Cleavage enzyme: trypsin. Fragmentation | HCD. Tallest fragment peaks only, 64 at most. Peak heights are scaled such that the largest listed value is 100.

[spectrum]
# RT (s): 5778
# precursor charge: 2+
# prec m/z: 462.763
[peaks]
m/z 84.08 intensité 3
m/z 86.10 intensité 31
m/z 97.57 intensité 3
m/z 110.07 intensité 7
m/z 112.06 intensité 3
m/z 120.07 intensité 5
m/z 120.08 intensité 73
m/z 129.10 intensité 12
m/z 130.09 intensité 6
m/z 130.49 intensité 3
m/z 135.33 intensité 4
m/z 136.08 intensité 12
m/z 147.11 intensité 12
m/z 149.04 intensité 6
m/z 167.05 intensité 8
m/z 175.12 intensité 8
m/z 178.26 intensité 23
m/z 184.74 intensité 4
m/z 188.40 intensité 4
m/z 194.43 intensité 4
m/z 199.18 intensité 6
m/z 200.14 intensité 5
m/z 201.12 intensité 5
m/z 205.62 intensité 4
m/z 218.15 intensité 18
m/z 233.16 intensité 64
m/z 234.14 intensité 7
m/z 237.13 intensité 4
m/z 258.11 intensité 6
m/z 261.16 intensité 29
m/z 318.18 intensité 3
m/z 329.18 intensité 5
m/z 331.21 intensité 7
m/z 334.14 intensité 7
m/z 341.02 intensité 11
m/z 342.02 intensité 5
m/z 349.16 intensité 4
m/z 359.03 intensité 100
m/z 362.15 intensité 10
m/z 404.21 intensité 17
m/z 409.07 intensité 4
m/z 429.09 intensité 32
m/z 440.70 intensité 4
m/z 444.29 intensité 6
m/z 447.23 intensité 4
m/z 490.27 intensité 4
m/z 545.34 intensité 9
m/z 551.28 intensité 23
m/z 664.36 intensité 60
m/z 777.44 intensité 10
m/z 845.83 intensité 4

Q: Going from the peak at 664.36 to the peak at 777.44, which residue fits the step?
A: The spacing of 113.08 matches leucine or isoleucine (L/I), whose residue mass is 113.08.

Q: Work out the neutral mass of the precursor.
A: That works out to 923.511 Da: (m/z − 1.00728) × 2.

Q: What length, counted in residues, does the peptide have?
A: 8 amino acid residues.

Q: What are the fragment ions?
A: Imm-K-NH3 84.08, Imm-L/I 86.10, Imm-F 120.08, y1-H2O 129.10, y1-NH3 130.09, y1 147.11, y2-H2O 200.14, y2-NH3 201.12, y2 218.15, a2 233.16, internal GEA 258.11, b2 261.16, internal LFG 318.18, y3-H2O 329.18, internal FGE 334.14, y4 404.21, y5 551.28, y6 664.36, y7 777.44

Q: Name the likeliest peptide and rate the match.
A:
#1 FLLFGEAK (prob. 0.99)

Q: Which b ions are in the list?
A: b2.

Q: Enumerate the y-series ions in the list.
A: y1, y2, y4, y5, y6 and y7.

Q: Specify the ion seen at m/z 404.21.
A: What appears at m/z 404.21 is y4, namely the last 4 residues (GEAK), charge 1+.

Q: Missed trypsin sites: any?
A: No site was missed.